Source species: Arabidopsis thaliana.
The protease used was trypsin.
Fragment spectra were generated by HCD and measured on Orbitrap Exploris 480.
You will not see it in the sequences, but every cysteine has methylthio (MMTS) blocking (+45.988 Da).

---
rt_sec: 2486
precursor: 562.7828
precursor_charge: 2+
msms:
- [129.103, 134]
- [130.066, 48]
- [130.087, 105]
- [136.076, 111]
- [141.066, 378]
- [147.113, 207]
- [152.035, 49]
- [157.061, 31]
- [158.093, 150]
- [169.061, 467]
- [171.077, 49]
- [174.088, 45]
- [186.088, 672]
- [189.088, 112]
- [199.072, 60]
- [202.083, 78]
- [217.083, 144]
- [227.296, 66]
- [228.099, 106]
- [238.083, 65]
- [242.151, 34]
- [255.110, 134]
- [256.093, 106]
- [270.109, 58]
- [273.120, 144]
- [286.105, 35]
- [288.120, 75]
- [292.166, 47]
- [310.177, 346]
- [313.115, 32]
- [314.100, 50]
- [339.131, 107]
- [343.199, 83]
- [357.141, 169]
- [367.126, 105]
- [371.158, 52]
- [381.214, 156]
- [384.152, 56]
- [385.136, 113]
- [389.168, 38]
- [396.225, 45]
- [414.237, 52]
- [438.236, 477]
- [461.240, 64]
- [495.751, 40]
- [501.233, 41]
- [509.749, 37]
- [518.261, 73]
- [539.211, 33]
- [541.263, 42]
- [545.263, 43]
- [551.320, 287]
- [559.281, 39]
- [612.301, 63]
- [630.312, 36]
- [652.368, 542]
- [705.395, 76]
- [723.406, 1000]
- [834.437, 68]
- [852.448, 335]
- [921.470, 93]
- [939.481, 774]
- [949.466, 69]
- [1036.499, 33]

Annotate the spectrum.
147.11 is y1 | 310.18 is y2 | 381.21 is y3 | 438.24 is y4 | 551.32 is y5 | 652.37 is y6 | 723.41 is y7 | 852.45 is y8 | 939.48 is y9 | 186.09 is b2 | 273.12 is b3 | 129.10 is y1-H2O | 130.09 is y1-NH3 | 292.17 is y2-H2O | 705.40 is y7-H2O | 834.44 is y8-H2O | 921.47 is y9-H2O | 461.24 is y9-H2O²⁺ | 1036.50 is y10-NH3 | 518.26 is y10-H2O²⁺ | 169.06 is b2-NH3 | 255.11 is b3-H2O | 256.09 is b3-NH3 | 384.15 is b4-H2O | 385.14 is b4-NH3 | 158.09 is a2 | 174.09 is int(NS-CO) | 189.09 is int(SE-CO) | 199.07 is int(SE-H2O) | 202.08 is int(NS) | 217.08 is int(SE) | 242.15 is int(LGA) | 270.11 is int(SEA-H2O) | 288.12 is int(SEA) | 343.20 is int(ATLG) | 389.17 is int(SEAT) | 136.08 is Imm-Y

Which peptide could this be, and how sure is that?
ANSEATLGAYK, very high

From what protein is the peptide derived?
Fructose-bisphosphate aldolase 6, cytosolic (FBA6, Q9SJQ9), residues 328 to 338.